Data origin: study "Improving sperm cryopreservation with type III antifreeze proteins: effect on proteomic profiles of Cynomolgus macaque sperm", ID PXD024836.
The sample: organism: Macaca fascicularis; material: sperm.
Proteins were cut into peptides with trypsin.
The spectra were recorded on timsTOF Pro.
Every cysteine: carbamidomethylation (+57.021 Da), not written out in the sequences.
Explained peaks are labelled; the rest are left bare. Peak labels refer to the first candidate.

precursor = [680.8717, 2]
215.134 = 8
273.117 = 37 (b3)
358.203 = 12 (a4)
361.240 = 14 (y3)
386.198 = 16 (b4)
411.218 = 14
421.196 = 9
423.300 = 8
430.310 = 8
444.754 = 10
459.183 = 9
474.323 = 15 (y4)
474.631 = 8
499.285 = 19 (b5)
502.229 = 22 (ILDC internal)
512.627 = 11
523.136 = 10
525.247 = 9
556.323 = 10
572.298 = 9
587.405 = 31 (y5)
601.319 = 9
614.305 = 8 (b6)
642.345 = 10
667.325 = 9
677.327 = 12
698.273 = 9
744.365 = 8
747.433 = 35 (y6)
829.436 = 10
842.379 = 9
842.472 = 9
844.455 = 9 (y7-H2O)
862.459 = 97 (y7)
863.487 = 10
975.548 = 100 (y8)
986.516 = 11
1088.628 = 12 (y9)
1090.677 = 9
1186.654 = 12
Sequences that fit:
- SANILDCLLTLK	secure, 99%
Formula: C59H105N15O19S
Calculated mass: 1359.7432 Da
Explained intensity: 63%